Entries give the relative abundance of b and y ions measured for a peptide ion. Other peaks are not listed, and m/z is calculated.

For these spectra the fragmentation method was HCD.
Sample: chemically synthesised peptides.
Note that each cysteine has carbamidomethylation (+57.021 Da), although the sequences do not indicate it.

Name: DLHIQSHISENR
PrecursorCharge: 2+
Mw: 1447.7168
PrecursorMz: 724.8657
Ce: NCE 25
msms:
- {moz: 175.119, y: 9, ann: "y1"}
- {moz: 289.162, y: 17, ann: "y2"}
- {moz: 366.177, y: 80, ann: "b3"}
- {moz: 479.261, y: 40, ann: "b4"}
- {moz: 505.237, y: 21, ann: "y4"}
- {moz: 607.320, y: 20, ann: "b5"}
- {moz: 610.810, y: 100, ann: "y10^2"}
- {moz: 667.352, y: 43, ann: "y11^2"}
- {moz: 694.352, y: 14, ann: "b6"}
- {moz: 755.379, y: 18, ann: "y6"}
- {moz: 842.411, y: 32, ann: "y7"}
- {moz: 970.470, y: 69, ann: "y8"}
- {moz: 1083.554, y: 53, ann: "y9"}
- {moz: 1160.569, y: 18, ann: "b10"}

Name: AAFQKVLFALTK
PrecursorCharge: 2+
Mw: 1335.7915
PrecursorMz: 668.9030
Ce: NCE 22
msms:
- {moz: 143.081, y: 3, ann: "b2"}
- {moz: 147.113, y: 16, ann: "y1"}
- {moz: 248.160, y: 51, ann: "y2"}
- {moz: 290.150, y: 16, ann: "b3"}
- {moz: 361.245, y: 16, ann: "y3"}
- {moz: 418.208, y: 32, ann: "b4"}
- {moz: 432.282, y: 19, ann: "y4"}
- {moz: 488.784, y: 4, ann: "b9^2"}
- {moz: 524.332, y: 17, ann: "y9^2"}
- {moz: 546.303, y: 15, ann: "b5"}
- {moz: 579.350, y: 25, ann: "y5"}
- {moz: 595.850, y: 9, ann: "b11^2"}
- {moz: 597.866, y: 100, ann: "y10^2"}
- {moz: 633.384, y: 21, ann: "y11^2"}
- {moz: 645.372, y: 30, ann: "b6"}
- {moz: 692.434, y: 33, ann: "y6"}
- {moz: 758.456, y: 20, ann: "b7"}
- {moz: 791.503, y: 57, ann: "y7"}
- {moz: 905.524, y: 14, ann: "b8"}
- {moz: 919.598, y: 38, ann: "y8"}
- {moz: 976.561, y: 13, ann: "b9"}
- {moz: 1047.656, y: 17, ann: "y9"}
- {moz: 1089.646, y: 26, ann: "b10"}
- {moz: 1190.693, y: 16, ann: "b11"}
- {moz: 1194.724, y: 5, ann: "y10"}

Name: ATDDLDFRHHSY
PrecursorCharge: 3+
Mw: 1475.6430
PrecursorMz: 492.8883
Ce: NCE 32
msms:
- {moz: 173.092, y: 25, ann: "b2"}
- {moz: 182.081, y: 100, ann: "y1"}
- {moz: 269.113, y: 15, ann: "y2"}
- {moz: 406.172, y: 21, ann: "y3"}
- {moz: 423.704, y: 31, ann: "y6^2"}
- {moz: 481.217, y: 10, ann: "y7^2"}
- {moz: 536.246, y: 4, ann: "b9^2"}
- {moz: 537.759, y: 25, ann: "y8^2"}
- {moz: 543.231, y: 6, ann: "y4"}
- {moz: 595.273, y: 31, ann: "y9^2"}
- {moz: 652.786, y: 54, ann: "y10^2"}
- {moz: 699.332, y: 11, ann: "y5"}
- {moz: 703.310, y: 26, ann: "y11^2"}
- {moz: 846.401, y: 23, ann: "y6"}
- {moz: 961.427, y: 20, ann: "y7"}